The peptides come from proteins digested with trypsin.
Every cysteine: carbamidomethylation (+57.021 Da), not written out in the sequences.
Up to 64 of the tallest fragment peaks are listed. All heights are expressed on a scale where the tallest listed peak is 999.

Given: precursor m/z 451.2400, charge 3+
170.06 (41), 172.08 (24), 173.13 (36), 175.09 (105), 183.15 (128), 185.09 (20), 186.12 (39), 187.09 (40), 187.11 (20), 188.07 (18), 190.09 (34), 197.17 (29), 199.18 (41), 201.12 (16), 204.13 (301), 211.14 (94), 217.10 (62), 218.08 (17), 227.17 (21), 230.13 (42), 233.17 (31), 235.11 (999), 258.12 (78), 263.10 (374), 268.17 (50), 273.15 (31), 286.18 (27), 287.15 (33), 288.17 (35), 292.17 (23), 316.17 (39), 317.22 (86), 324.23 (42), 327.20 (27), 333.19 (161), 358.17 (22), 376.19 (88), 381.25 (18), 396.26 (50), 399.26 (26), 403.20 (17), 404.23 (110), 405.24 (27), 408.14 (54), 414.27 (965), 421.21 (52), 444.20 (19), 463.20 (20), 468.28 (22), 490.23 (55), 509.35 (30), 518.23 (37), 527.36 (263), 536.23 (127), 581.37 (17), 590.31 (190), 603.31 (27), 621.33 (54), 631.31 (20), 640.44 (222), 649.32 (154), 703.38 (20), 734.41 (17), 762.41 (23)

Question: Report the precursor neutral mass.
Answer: 1350.698 Da, found by subtracting 1.00728 from the m/z and multiplying the difference by 3.

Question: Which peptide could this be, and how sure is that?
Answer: KYEDLLWAWK
Posterior probability: 0.99

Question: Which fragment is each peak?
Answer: y4-17^2 = 287.15, b2 = 292.17, y2-17 = 316.17, y2 = 333.19, b3-18 = 403.20, y3 = 404.23, b3 = 421.21, b4-18 = 518.23, b4 = 536.23, y4 = 590.31, a5 = 621.33, b5-18 = 631.31, b5 = 649.32, a6 = 734.41, b6 = 762.41
Probably mixed in: DFLIPIGK, 2+, precursor 451.77. Ions: y2 = 204.13, b2 = 263.10, y3 = 317.22, b3 = 376.19, y4 = 414.27, y5 = 527.36, y6 = 640.44